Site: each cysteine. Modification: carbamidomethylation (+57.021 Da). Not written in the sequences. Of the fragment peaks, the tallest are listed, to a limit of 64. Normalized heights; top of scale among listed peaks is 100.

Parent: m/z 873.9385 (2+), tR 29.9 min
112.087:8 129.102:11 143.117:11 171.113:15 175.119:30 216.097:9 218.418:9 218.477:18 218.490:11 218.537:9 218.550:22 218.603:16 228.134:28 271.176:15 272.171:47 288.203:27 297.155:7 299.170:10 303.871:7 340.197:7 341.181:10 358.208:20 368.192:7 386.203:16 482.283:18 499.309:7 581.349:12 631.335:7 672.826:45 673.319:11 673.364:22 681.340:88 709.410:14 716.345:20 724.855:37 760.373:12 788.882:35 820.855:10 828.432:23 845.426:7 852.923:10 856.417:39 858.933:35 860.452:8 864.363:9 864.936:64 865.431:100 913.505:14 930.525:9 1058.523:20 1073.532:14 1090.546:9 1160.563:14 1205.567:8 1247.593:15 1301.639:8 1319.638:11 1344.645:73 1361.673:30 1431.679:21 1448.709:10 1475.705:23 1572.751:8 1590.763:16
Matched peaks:
Imm-R-NH3: 112.087
a2+: 143.117
b2+: 171.113
y1+: 175.119
int(GAS): 216.097
b3+: 228.134
a4+: 271.176
y2+: 272.171
b4+: 299.170
a5+: 358.208
b5-H2O+: 368.192
b5+: 386.203
y4-NH3+: 482.283
y4+: 499.309
y5-NH3+: 581.349
y12-NH3++: 672.826
y12++: 681.340
y6-NH3+: 709.410
y13-NH3++: 716.345
y13++: 724.855
y14++: 760.373
y15++: 788.882
y16++: 845.426
p-H2O++: 864.936
p-NH3++: 865.431
y8-NH3+: 913.505
y8+: 930.525
y9-NH3+: 1073.532
y9+: 1090.546
y10-NH3+: 1160.563
y11-NH3+: 1247.593
y12-NH3+: 1344.645
y12+: 1361.673
y13-NH3+: 1431.679
y13+: 1448.709
b15+: 1475.705
b16+: 1572.751
Leading candidate: GLGASPSSCGFQVARPR (0.99)
Mods: only the fixed ones | Molecular formula: C73H119N25O23S | Theoretical neutral mass: 1745.8631 Da | Precursor mass error: -0.4 ppm | Intensity explained: 70% | Protein match: Synaptopodin 2-like protein (SYNPO2L, Q9H987) | Protein positions: 941-957 | Organism: Homo sapiens | Measured neutral mass: 1745.862 Da | Order not shown by the fragments: P6-S8, G10-V13, A14-R15

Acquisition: Sample species: Homo sapiens. The sample: material: right atrium biopsy; clinical group: mitral valve regurgitation; fraction: 12. enzyme=trypsin. Fragment spectra were generated by HCD and measured on Q Exactive.